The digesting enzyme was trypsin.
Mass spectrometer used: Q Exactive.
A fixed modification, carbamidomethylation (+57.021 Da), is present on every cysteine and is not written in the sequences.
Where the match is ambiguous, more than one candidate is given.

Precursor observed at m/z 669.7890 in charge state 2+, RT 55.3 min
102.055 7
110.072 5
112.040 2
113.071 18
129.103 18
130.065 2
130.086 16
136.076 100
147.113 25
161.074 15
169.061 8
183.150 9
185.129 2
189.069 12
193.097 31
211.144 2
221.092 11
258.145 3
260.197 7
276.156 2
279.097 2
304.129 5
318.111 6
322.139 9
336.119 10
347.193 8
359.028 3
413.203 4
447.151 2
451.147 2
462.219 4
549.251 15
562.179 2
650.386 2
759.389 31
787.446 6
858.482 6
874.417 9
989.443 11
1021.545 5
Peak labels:
  147.113 y1
  276.156 y2
  347.193 y3
  462.219 y4
  549.251 y5
  759.389 y7
  874.417 y8
  989.443 y9
  129.103 y1-H2O
  130.086 y1-NH3
  258.145 y2-H2O
  169.061 b2-H2O
  447.151 b4-H2O
  562.179 b5-H2O
  102.055 a1
  322.139 a3
  183.150 PI-CO internal
  193.097 GY-CO internal
  211.144 PI internal
  221.092 GY internal
  279.097 YD internal
  336.119 GYD internal
  413.203 DPIS internal
  451.147 GYDD internal
  136.076 Imm-Y
Peptide candidates: {"(ac)-SGYDDPISDAEK": "99%"}
Mods: acetylation on the N-terminus
Formula: C56H83N13O25
Theoretical neutral mass: 1337.5623 Da
Error: +0.9 ppm
Explained intensity: 78%
Bonds covered: 8 of 11
Precursor neutral mass: 1337.563 Da
Order not fixed by the main ion series: S1-Y3, P6-I7